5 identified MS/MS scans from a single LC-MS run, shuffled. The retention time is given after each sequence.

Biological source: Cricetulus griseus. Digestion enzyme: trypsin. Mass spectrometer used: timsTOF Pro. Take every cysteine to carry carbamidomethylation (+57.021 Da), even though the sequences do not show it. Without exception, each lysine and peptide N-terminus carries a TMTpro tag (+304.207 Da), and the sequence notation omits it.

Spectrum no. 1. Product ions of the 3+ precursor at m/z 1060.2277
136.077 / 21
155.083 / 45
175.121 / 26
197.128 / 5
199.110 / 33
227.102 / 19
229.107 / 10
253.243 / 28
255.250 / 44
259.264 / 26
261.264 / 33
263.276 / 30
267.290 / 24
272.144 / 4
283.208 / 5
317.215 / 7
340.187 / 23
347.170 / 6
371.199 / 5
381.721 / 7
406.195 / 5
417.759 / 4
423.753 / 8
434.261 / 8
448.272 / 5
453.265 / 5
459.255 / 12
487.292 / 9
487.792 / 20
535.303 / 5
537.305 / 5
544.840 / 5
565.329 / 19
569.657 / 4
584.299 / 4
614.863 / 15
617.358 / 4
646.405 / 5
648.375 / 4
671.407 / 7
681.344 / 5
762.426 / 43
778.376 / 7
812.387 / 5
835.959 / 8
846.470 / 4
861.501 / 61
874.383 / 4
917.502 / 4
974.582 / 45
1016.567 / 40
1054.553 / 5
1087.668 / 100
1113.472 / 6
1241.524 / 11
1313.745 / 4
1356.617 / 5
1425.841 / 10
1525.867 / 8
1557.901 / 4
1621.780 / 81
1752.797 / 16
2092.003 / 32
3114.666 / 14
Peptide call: ETLNVLLPEIMPGLIQGYDNSESSVR (confidence 99%)
Peak annotations: 136.077 [imm Y]; 155.083 [internal PG]; 175.121 [y1]; 227.102 [internal PE]; 340.187 [internal LPE]; 434.261 [b1]; 535.303 [b2]; 762.426 [b4]; 778.376 [y7]; 861.501 [b5]; 974.582 [b6]; 1054.553 [precursor-NH3+++]; 1087.668 [b7]; 1113.472 [y10]; 1241.524 [y11]; 1313.745 [b9]; 1557.901 [b11]; 1621.780 [y15]; 1752.797 [y16]; 2092.003 [y19]
Elution time: 171.7 minutes

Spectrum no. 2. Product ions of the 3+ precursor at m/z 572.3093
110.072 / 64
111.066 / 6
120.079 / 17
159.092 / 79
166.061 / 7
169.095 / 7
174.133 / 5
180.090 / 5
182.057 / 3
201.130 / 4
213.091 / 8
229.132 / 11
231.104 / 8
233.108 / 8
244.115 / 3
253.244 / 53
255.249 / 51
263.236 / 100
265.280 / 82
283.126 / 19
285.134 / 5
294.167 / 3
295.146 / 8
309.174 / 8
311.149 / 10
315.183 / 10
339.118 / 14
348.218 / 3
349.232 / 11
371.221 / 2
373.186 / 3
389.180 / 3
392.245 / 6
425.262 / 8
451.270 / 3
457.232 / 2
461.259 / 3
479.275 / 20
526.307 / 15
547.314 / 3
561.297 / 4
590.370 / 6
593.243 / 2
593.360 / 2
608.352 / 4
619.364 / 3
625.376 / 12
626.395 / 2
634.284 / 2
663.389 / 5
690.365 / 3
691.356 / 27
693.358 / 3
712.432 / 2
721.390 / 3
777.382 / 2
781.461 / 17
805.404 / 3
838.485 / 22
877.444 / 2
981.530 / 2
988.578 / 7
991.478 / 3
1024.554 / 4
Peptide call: SSPDWGGVVTLHR (confidence 99%)
Peak annotations: 110.072 [imm H]; 159.092 [imm W]; 294.167 [y2-H2O]; 392.245 [b1]; 425.262 [y3]; 479.275 [b2]; 526.307 [y4]; 561.297 [y10-H2O++]; 608.352 [y5-NH3]; 625.376 [y5]; 691.356 [b4]; 781.461 [y7]; 838.485 [y8]; 991.478 [b7]
Elution time: 91.9 minutes

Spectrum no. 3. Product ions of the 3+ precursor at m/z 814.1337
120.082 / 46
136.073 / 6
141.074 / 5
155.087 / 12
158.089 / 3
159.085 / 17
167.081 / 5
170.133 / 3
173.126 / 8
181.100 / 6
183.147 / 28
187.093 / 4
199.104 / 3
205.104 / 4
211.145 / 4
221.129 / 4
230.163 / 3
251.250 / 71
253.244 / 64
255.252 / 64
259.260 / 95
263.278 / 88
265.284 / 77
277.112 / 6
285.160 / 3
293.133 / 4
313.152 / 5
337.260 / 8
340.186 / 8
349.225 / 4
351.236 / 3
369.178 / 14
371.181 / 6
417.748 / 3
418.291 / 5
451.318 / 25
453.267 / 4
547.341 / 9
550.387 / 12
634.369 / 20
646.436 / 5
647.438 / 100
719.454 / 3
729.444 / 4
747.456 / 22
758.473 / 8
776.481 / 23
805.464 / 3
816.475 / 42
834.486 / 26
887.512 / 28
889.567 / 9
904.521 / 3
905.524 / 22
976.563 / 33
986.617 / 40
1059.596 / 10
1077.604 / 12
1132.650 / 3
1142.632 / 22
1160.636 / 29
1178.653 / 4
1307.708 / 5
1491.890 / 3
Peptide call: LESLSAATTFEPLEPVK (confidence 99%)
Peak annotations: 120.082 [imm F]; 183.147 [internal PL-CO]; 211.145 [internal PL]; 340.186 [internal EPL]; 451.318 [y1]; 547.341 [b2]; 550.387 [y2]; 634.369 [b3]; 647.438 [y3]; 729.444 [b4-H2O]; 747.456 [b4]; 758.473 [y4-H2O]; 776.481 [y4]; 816.475 [b5-H2O]; 834.486 [b5]; 887.512 [b6-H2O]; 889.567 [y5]; 905.524 [b6]; 976.563 [b7]; 986.617 [y6]; 1059.596 [b8-H2O]; 1077.604 [b8]; 1160.636 [b9-H2O]; 1178.653 [b9]; 1307.708 [b10-H2O]
Elution time: 151.6 minutes

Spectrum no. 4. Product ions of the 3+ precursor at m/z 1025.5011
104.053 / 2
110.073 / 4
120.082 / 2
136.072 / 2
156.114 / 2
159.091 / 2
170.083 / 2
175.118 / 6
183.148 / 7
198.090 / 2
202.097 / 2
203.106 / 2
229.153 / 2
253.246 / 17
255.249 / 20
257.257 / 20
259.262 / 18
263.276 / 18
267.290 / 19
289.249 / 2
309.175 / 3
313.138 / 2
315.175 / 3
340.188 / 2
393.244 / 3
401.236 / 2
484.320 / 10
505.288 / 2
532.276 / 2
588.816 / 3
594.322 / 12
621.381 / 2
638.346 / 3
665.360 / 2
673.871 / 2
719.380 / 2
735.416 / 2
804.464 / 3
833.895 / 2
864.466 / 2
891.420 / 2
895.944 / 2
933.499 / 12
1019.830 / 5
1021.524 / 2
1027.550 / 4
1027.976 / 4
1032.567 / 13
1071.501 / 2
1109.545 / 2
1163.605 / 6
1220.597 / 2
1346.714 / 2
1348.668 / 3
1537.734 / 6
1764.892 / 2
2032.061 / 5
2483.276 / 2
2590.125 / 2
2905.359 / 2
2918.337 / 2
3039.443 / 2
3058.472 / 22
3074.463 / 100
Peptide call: SAMPIEVMMNETAQQNMENHPVIR (confidence 99%)
Peak annotations: 104.053 [imm M]; 110.073 [imm H]; 175.118 [y1]; 340.188 [internal PIE]; 484.320 [y4]; 594.322 [b3]; 621.381 [y5]; 735.416 [y6]; 804.464 [b5]; 833.895 [y14++]; 864.466 [y7]; 933.499 [b6]; 1019.830 [precursor-NH3+++]; 1032.567 [b7]; 1071.501 [y18++]; 1109.545 [y9]; 1163.605 [b8]; 1537.734 [b11]; 3074.463 [precursor]
Elution time: 132.3 minutes

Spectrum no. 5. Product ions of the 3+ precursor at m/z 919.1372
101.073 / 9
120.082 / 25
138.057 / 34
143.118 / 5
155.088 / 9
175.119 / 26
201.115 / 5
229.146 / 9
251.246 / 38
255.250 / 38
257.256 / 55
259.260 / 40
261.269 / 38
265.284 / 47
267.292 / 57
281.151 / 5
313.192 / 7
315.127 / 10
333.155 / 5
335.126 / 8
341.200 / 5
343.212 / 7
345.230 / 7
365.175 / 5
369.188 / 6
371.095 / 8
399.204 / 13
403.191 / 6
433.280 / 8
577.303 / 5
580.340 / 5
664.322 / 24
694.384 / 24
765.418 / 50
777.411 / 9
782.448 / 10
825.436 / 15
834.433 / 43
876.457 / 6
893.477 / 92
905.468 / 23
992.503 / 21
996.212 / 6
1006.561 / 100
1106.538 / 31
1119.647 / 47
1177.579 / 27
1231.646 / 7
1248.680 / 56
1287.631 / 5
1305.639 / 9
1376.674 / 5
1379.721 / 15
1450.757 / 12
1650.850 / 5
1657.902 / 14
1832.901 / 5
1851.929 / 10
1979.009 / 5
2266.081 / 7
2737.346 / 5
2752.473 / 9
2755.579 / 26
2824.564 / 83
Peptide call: QFNAQILEMAQANSAGISDTVSR (confidence 99%)
Peak annotations: 120.082 [imm F]; 175.119 [y1]; 333.155 [internal FNA]; 343.212 [y3-H2O]; 433.280 [b1]; 577.303 [y5]; 580.340 [b2]; 664.322 [y6]; 694.384 [b3]; 765.418 [b4]; 777.411 [y7]; 834.433 [y8]; 876.457 [b5-NH3]; 893.477 [b5]; 905.468 [y9]; 992.503 [y10]; 1006.561 [b6]; 1106.538 [y11]; 1119.647 [b7]; 1177.579 [y12]; 1231.646 [b8-NH3]; 1248.680 [b8]; 1287.631 [y13-H2O]; 1305.639 [y13]; 1376.674 [y14]; 1379.721 [b9]; 1450.757 [b10]; 1832.901 [b14-H2O]; 1979.009 [b16]
Elution time: 139.9 minutes